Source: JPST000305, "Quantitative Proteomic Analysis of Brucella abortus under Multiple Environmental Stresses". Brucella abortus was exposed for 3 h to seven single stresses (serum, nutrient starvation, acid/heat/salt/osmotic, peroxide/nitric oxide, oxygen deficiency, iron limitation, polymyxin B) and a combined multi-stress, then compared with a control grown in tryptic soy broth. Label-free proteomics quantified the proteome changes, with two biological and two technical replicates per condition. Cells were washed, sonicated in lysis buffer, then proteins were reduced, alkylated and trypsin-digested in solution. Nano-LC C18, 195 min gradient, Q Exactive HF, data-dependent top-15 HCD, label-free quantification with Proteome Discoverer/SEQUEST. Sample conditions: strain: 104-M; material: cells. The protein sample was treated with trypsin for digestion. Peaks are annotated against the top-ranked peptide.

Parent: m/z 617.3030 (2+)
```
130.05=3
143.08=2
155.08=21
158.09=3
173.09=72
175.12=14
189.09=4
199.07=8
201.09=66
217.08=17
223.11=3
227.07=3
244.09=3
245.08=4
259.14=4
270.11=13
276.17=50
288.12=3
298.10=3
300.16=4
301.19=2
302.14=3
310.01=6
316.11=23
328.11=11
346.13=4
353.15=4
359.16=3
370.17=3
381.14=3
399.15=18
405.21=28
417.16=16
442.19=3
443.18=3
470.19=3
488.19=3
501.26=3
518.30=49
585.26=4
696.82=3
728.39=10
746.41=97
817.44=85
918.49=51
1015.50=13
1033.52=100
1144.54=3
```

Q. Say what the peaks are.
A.
* 175.12 = y1 +R
* 276.17 = y2 +T
* 405.21 = y3 +E
* 518.30 = y4 +I
* 746.41 = y6 +EV
* 817.44 = y7 +A
* 918.49 = y8 +T
* 1033.52 = y9 +D
* 201.09 = b2 +AE
* 316.11 = b3 +D
* 417.16 = b4 +T
* 488.19 = b5 +A
* 158.09 = y1-NH3
* 259.14 = y2-NH3
* 501.26 = y4-NH3
* 728.39 = y6-H2O
* 1015.50 = y9-H2O
* 1144.54 = y10-H2O
* 298.10 = b3-H2O
* 399.15 = b4-H2O
* 470.19 = b5-H2O
* 173.09 = a2
* 288.12 = a3
* 189.09 = int. DT-CO
* 199.07 = int. DT-H2O
* 217.08 = int. DT
* 227.07 = int. ED-H2O
* 245.08 = int. ED
* 300.16 = int. AEV
* 302.14 = int. TAE
* 328.11 = int. EDT-H2O
* 346.13 = int. EDT

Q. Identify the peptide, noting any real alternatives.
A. AEDTAEVIETR
Chance of being right: 0.99
Other contenders: none close

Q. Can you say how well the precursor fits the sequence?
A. m/z calculated: 617.3015. Resulting error: +2.4 ppm.

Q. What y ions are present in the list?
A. y1, y2, y3, y4, y6, y7, y8 and y9.

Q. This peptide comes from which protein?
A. Guanylate kinase (gmk, Q57EQ3), residues 149 to 159.